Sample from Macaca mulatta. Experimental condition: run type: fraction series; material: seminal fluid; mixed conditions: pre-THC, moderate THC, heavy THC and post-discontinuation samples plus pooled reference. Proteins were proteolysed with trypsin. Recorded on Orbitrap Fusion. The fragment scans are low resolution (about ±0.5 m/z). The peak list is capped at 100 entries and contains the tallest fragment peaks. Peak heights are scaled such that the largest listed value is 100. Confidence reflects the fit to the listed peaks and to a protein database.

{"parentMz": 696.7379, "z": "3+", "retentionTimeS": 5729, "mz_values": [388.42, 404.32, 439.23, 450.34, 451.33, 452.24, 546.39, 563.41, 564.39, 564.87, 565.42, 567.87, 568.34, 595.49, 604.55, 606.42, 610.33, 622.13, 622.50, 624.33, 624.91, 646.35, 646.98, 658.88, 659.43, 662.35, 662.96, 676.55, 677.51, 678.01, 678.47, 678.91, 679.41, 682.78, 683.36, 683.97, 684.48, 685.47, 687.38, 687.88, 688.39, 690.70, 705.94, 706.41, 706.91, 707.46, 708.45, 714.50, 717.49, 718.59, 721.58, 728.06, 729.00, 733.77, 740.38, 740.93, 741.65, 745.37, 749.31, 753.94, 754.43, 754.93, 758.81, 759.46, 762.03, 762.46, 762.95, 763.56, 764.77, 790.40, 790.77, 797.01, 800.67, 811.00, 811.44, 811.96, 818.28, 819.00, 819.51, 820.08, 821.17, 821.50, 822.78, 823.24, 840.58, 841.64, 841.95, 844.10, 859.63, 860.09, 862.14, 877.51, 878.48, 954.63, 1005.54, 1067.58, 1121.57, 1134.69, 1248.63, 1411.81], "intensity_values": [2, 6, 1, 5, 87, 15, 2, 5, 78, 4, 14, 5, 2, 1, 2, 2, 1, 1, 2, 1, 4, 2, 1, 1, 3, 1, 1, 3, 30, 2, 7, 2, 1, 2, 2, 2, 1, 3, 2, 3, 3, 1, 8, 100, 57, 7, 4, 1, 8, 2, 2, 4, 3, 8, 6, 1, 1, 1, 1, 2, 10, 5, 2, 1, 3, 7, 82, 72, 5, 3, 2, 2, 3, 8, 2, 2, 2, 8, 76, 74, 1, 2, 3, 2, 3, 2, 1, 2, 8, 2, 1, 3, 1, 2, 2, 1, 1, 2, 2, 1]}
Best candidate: [TMTpro]-VSLLC[Carbamidomethyl]QENYLIK[TMTpro]
Match confidence: 99%
Alternatives: none close
Modified residues: a TMTpro tag on the N-terminus, carbamidomethylation on C5 and a TMTpro tag on K12 | Backbone bonds with an ion: 9 of 11 | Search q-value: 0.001 | Source protein: Complement factor H (CFH, H9H3P6)
Ions assigned:
b_1 404.32
y_1 451.33
y_1 iso1 452.24
y_2-H2O 546.39
y_2 564.39
b_7++ 567.87
b_3 604.55
y_7++ 606.42
b_8++ 624.91
y_3 677.51
b_9++ 706.41
b_4 717.49
b_4 iso1 718.59
b_10-H2O++ 753.94
b_10++ 762.95
b_11++ 819.51
y_4 840.58
b_5-H2O 859.63
b_5 877.51
b_5 iso1 878.48